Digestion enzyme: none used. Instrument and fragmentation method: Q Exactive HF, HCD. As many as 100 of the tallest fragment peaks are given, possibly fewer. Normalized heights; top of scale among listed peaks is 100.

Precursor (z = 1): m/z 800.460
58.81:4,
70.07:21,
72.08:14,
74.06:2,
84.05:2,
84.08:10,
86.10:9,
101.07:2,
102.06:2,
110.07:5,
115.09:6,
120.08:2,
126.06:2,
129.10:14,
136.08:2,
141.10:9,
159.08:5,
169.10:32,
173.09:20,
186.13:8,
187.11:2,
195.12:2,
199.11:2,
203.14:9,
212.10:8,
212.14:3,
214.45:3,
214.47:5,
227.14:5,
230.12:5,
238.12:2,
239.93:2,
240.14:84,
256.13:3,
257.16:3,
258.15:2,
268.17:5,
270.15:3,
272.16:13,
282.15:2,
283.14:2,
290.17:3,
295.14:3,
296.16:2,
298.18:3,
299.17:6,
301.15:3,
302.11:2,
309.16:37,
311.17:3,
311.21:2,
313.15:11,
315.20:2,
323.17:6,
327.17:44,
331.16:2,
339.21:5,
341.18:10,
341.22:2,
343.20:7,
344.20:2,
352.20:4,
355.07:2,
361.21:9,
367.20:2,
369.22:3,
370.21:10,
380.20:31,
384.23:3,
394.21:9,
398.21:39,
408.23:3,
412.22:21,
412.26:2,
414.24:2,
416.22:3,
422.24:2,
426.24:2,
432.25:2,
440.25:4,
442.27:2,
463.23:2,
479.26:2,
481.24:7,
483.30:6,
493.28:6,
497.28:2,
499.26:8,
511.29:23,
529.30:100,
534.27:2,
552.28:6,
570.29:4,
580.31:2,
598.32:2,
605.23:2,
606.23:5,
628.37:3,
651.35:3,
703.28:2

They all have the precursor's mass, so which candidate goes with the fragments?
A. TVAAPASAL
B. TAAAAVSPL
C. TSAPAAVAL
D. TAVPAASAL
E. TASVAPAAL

D
b and y ions matched: 9 for A, 2 for B, 3 for C, 12 for D and 5 for E.

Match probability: 98%
Peak assignments: y6 529.30 | PAA internal 240.14 | PAAS internal 327.17 | PAASA internal 398.21 | b6 511.29 | imm. P 70.07 | b2 173.09 | imm. V 72.08 | b3 272.16 | y4 361.21 | y2 203.14 | imm. L/I 86.10 | AAS-H2O internal 212.10 | y4-H2O 343.20 | a6 483.30 | b6-H2O 493.28 | AVPA internal 339.21 | AAS internal 230.12 | AVP internal 268.17 | b5 440.25 | y3 290.17 | AASA internal 301.15 | b8-H2O 651.35 | y7 628.37 | b4 369.22 | a1 74.06 | a5 412.26 | b7 598.32 | b5-H2O 422.24 | y5-H2O 414.24 | y5 432.25 | a4 341.22 | b7-H2O 580.31